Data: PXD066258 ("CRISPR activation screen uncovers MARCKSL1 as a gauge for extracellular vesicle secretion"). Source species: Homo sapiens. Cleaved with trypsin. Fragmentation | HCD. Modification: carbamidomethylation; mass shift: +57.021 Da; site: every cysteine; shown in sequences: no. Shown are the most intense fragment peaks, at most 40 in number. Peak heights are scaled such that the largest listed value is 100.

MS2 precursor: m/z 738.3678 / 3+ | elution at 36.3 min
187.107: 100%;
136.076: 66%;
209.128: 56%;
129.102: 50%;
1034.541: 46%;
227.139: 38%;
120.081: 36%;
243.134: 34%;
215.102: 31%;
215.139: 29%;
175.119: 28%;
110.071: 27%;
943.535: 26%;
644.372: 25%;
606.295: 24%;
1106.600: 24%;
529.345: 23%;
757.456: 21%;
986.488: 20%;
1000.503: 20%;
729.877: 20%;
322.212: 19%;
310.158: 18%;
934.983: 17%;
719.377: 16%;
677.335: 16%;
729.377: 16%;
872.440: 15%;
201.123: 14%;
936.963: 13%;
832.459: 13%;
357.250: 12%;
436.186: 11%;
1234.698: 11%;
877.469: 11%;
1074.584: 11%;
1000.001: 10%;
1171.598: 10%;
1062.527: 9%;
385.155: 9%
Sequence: DVMDSTTTQKYWIDIQLR
Match confidence: highly likely, 90%
Modified residues: none; Elemental formula: C97H153N25O32S; Precursor mass error: -0.8 ppm; Explained intensity: 39%; Bond coverage: 8 of 17; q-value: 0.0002; Precursor neutral mass: 2212.082 Da; Order not fixed by the main ion series: D1-V2, M3-Q9, I15-L17
Assigned peaks:
175.119,y1 +R
529.345,y4 +IQL
644.372,y5 +D
757.456,y6 +I
943.535,y7 +W
1106.600,y8 +Y
1234.698,y9 +K
1000.001,y16 2+
215.102,b2 +DV
187.107,a2
136.076,immonium Y
1000.503,y16 2+ iso1